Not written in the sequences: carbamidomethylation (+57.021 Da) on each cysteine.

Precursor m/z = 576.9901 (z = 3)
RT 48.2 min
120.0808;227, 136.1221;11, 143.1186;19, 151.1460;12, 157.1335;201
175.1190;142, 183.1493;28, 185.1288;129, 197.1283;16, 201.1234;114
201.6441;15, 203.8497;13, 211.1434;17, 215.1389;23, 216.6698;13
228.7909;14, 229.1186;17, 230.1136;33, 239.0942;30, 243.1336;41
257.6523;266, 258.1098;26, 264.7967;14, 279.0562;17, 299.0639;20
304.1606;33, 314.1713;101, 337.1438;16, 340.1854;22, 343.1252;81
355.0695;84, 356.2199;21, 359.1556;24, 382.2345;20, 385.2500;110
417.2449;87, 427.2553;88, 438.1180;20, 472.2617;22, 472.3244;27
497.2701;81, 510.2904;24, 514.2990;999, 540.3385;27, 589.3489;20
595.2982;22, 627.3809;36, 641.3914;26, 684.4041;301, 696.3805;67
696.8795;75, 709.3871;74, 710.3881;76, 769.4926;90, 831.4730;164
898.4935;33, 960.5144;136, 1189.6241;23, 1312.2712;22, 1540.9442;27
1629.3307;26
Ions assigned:
Imm-F	120.0808
a2	157.1335
y1	175.1190
internal IP-CO	183.1493
b2	185.1288
internal LT-H2O	197.1283
internal IP	211.1434
internal LT	215.1389
internal TQ	230.1136
internal LE	243.1336
y4^2	257.6523
internal QE	258.1098
y2	304.1606
b3	314.1713
internal PIE	340.1854
internal LEL	356.2199
internal TQE	359.1556
y3	417.2449
b4	427.2553
y4-NH3	497.2701
y4	514.2990
b5	540.3385
y5	627.3809
b6	641.3914
y6	684.4041
y7	831.4730
b8	898.4935
y8	960.5144
y10	1189.6241
Match: ALELLTQEFGIPIER, 0.99
Mods: none; Calculated monoisotopic mass: 1727.9458 Da; Mass error: +1.6 ppm; Share of listed intensity explained: 73%; Cleavages seen: 13 of 14; Observed mass: 1727.948 Da; Residues the ladder does not order: A1-L2

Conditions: Biological source: Homo sapiens. The sample: run type: fraction series; strain: Hep3B; material: cells; health: hepatocellular carcinoma; method: Q Exactive, data-dependent LC-MS/MS; fraction: fraction 13. The technique used to fragment the peptides was HCD.